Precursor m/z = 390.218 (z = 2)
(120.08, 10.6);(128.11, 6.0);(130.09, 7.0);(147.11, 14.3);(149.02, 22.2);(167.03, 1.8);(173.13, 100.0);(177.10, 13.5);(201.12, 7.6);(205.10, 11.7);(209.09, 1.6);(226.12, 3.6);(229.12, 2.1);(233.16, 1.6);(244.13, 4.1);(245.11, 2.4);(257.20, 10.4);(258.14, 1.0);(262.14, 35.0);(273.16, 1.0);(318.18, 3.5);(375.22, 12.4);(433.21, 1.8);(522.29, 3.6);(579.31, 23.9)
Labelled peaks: 147.11 [y1], 262.14 [y2], 375.22 [y3], 522.29 [y4], 579.31 [y5], 201.12 [b2], 258.14 [b3], 130.09 [y1-NH3], 244.13 [y2-H2O], 245.11 [y2-NH3], 173.13 [a2], 177.10 [GF-CO internal], 205.10 [GF internal], 229.12 [ID internal], 318.18 [LGF internal], 433.21 [GFID internal], 120.08 [imm F]
Sequence: SLGFIDK
Chance of being right: 0.99
PTMs: none
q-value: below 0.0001

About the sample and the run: Experimental condition: material: cell pellet. The enzyme used for digestion was trypsin. Mass spectrometer used: Q Exactive.